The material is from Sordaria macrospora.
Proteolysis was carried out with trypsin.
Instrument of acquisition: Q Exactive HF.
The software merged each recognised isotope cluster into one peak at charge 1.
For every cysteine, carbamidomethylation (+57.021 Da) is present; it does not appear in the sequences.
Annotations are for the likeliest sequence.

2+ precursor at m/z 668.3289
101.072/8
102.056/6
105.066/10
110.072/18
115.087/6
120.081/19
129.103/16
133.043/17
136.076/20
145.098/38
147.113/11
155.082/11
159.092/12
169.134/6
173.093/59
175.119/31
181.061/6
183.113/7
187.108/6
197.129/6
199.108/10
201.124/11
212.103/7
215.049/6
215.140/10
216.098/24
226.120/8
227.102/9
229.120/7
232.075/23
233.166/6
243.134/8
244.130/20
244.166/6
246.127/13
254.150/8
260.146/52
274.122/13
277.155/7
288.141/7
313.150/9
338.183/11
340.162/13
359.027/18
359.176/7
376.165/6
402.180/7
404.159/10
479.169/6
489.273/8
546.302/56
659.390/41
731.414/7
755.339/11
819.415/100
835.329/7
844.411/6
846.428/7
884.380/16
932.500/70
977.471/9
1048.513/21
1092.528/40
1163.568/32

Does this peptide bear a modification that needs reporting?
No reportable modification.

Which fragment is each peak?
y1+ +R 175.119 | y4+ +NLS 489.273 | y5+ +G 546.302 | y6+ +L 659.390 | y7+ +C 819.415 | y8+ +L 932.500 | y9+ +C 1092.528 | y10+ +A 1163.568 | b2+ +TA 173.093 | b3+ +A 244.130 | b4+ +C 404.159 | b2-H2O+ 155.082 | b3-H2O+ 226.120 | a2+ 145.098 | a4+ 376.165 | int LS-H2O 183.113 | int LS 201.124 | int AC 232.075 | int CL-CO 246.127 | int CL 274.122 | immonium C(cam) 133.043

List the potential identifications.
TAACLCLGNLSR
Estimated confidence: 99%

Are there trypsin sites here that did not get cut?
The peptide contains none.